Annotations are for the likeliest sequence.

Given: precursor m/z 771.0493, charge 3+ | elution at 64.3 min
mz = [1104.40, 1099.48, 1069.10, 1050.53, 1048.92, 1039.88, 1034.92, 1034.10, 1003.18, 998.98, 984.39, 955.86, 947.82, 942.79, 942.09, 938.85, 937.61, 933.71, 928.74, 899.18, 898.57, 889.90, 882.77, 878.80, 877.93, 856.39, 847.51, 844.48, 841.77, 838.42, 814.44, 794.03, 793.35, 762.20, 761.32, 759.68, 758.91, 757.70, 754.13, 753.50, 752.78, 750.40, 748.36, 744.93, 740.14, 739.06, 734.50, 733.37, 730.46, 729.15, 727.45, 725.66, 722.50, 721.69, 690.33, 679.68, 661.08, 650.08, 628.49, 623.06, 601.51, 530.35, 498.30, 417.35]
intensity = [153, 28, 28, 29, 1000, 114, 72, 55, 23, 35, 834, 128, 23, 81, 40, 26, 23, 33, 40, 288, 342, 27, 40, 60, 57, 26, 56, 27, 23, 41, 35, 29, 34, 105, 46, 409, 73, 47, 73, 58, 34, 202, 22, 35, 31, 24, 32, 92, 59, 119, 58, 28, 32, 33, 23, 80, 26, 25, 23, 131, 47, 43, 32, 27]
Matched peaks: 417.35 [y3 +QNR]; 530.35 [y4 +L]; 730.46 [y6 +EA]; 844.48 [y7 +N]; 623.06 [y10++ +RDE]; 679.68 [y11++ +I]; 729.15 [y12++ +V]; 898.57 [y15++ +PLE]; 955.86 [y16++ +N]; 984.39 [y17++ +G]; 1048.92 [y18++ +E]; 733.37 [y19+++ +T]; 1039.88 [y18-H2O++ or y18-NH3++]
Rank 1: NTEGNPLEVIRDENEALQNR
Est. probability: 0.99
Precursor error: +2.6 ppm | Cleavages seen: 12 of 19 | Stretches of unproven order: P6-E8, R11-E13, E15-A16, Q18-R20

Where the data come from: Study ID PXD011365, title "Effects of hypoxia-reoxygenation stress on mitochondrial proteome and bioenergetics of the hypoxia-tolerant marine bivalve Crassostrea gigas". The sample analysed here came from Magallana gigas. Recorded for this sample: material: gill mitochondria. Proteins were subjected to digestion with trypsin. Fragmentation was carried out by CID. Fragment masses are of low resolution, good to about 0.5 m/z.